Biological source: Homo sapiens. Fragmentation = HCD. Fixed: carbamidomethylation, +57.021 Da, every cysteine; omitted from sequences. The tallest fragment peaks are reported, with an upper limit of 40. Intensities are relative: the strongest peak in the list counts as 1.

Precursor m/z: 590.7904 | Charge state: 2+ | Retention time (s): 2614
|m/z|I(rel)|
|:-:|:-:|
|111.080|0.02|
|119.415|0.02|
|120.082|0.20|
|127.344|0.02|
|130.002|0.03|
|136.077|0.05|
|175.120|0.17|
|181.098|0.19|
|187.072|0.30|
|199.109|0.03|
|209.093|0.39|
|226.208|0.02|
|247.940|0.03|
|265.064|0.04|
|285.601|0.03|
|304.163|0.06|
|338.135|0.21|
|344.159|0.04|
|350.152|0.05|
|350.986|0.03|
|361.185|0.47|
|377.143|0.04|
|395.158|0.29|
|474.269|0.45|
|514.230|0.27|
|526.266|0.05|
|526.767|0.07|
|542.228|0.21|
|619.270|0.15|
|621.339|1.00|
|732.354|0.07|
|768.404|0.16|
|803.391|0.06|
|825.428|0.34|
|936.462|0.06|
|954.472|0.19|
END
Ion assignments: y1 = 175.120 | y2 = 304.163 | y3 = 361.185 | y4 = 474.269 | y5 = 621.339 | y6 = 768.404 | y7 = 825.428 | y8 = 954.472 | y9^2 = 526.266 | y3-NH3 = 344.159 | y8-H2O = 936.462 | b2-H2O = 209.093 | b3-H2O = 338.135 | b4-H2O = 395.158 | b5-H2O = 542.228 | a2 = 199.109 | int(EG) = 187.072 | immonium F = 120.082
Leading candidate: EPEGFFLGER, 99%
Theoretical neutral mass: 1179.5560 Da
Explained intensity: 79%
Bond coverage: 9 of 9
Order not fixed by the main ion series: none